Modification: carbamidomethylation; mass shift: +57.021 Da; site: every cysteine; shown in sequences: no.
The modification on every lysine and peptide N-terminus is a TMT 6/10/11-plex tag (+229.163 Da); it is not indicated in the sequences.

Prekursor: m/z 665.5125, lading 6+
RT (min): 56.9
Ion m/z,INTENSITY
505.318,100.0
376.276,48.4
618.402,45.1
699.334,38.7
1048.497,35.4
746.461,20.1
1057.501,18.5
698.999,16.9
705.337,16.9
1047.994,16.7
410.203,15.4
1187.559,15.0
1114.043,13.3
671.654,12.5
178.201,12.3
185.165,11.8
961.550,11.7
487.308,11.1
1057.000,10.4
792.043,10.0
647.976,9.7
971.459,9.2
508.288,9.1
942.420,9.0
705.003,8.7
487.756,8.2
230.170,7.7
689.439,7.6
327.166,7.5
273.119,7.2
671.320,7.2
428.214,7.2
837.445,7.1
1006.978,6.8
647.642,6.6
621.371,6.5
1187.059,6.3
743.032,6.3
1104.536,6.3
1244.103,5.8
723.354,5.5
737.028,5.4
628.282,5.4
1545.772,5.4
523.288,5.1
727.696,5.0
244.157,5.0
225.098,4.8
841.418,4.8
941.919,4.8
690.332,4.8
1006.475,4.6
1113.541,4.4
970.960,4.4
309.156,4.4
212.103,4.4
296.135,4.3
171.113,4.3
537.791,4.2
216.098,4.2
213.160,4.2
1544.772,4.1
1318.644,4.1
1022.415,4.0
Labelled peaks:
  376.276 y1 +K
  505.318 y2 +E
  618.402 y3 +I
  689.439 y4 +A
  746.461 y5 +G
  961.550 y7 +SQ
  1187.559 b21^2+
  792.043 b21^3+
  1244.103 b22^2+ +L
  487.308 y2-18
  244.157 y2-18^2+
  273.119 internal SQG
  309.156 internal PTQ-18
  327.166 internal PTQ
  428.214 internal PTQT
  230.170 intact tag
Best candidate: SHAISEHVEDAGVHSGDATLMLPTQTISQGAIEK (prob. 0.60)

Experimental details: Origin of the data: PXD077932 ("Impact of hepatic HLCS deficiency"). The biological material was derived from Mus musculus. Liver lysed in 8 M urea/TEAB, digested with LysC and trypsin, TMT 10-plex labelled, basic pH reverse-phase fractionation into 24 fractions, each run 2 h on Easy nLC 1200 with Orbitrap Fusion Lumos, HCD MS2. Experimental condition: run type: fraction series; material: liver; genotype: Hlcs floxed; time: 24 h fasted; tmt mix: eGFP-injected control and iCre-injected Hlcs liver knockout; fraction: 15. Digestion was done with trypsin. The peptide ions were fragmented by HCD; the mass spectrometer was Orbitrap Fusion Lumos.